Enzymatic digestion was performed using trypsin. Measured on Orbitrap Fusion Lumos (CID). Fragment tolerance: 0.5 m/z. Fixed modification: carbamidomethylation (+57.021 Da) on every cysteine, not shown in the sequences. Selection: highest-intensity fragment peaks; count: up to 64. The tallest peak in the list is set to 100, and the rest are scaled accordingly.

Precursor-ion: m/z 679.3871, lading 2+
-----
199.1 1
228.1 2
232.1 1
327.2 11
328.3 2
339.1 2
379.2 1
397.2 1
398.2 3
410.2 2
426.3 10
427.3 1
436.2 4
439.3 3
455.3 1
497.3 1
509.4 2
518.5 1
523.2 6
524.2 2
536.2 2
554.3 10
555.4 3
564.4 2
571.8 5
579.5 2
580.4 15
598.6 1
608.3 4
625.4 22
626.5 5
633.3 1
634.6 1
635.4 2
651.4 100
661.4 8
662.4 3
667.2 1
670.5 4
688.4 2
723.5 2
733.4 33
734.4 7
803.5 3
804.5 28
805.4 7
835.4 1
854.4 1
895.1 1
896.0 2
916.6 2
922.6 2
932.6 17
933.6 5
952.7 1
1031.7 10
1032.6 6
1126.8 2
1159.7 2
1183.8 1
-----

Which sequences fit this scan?
VVQVQAPISGFGR (high)

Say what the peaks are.
232.1	y2
327.2	b3
379.2	y3
398.2	a4
426.3	b4
427.3	b4+i
436.2	y4
523.2	y5
524.2	y5+i
554.3	b5
555.4	b5+i
580.4	y11²⁺
608.3	b6-NH3
625.4	b6
626.5	b6+i
670.5	prec-H2O²⁺
733.4	y7
734.4	y7+i
804.5	y8
805.4	y8+i
922.6	b9
932.6	y9
933.6	y9+i
1031.7	y10
1032.6	y10+i
1126.8	b11

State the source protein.
Putative LytR family regulatory protein (H641_07707, U1F8C9), residues 314 to 326.

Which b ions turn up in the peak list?
b3, b4, b5, b6, b9 and b11.

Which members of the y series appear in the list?
y2, y3, y4, y5, y7, y8, y9, y10 and y11.

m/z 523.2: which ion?
The m/z 523.2 peak is y5, meaning the last 5 residues (SGFGR), charge 1+.